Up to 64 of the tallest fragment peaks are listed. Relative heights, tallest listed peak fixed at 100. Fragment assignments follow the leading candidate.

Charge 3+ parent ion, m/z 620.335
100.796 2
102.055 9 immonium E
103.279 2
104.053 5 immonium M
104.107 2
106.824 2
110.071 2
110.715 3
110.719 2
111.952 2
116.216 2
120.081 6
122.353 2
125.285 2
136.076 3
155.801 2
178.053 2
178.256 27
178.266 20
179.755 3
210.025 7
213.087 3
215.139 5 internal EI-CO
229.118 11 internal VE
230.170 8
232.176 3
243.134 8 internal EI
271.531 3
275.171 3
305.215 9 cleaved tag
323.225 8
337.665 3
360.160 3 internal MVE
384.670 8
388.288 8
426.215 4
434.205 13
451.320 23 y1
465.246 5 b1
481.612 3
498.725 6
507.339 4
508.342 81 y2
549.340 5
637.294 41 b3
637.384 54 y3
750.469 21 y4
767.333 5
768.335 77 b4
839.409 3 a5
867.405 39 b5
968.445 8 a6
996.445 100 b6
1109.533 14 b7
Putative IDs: {"[TMTpro]-C[Carbamidomethyl]GDMVEILEGK[TMTpro]": "secure"}
Calculated monoisotopic mass: 1857.9826 Da
Explained intensity: 74%
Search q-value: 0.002
Protein match: Large ribosomal subunit protein uL24m (Mrpl24, Q9CQ06)
Protein positions: 58-68
Taxon: Mus musculus
Precursor neutral mass: 1857.983 Da
Specificity: one end was not made by the enzyme

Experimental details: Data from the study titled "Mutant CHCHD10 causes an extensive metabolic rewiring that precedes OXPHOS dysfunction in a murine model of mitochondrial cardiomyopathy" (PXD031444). The sample was sourced from Mus musculus. Experimental condition: material: heart. Proteolytic enzyme: trypsin. Acquisition: HCD on Orbitrap Fusion Lumos.